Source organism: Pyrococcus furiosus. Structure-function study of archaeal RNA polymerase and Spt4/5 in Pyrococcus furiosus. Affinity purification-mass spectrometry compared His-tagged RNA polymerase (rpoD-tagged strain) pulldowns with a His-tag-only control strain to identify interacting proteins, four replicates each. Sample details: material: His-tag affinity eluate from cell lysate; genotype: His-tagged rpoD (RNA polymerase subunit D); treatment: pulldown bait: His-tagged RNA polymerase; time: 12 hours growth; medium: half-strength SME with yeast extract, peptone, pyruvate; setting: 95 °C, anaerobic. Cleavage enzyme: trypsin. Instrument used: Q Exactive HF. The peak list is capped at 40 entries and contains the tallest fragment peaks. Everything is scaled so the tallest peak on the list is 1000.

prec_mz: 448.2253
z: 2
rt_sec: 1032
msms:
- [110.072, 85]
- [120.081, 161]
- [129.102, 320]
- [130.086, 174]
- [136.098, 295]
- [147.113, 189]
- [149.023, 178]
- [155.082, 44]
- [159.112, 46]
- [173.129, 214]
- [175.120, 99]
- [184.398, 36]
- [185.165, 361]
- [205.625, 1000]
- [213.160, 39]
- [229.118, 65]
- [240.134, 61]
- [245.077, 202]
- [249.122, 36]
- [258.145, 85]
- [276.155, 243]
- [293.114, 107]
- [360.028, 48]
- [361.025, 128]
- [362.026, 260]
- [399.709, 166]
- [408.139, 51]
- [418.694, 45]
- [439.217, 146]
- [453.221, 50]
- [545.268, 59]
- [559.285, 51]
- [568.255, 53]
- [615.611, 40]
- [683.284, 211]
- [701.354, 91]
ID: VLDEYEK
Assignment confidence: 99%
Chemical formula: C40H62N8O15
Calculated monoisotopic mass: 894.4335 Da
Cleavages seen: 5 of 6
Species: Pyrococcus furiosus
Fragment annotation: 147.113 = y1 | 276.155 = y2 | 439.217 = y3 | 568.255 = y4 | 683.284 = y5 | 213.160 = b2 | 129.102 = y1-H2O | 130.086 = y1-NH3 | 258.145 = y2-H2O | 185.165 = a2 | 408.139 = int. DEY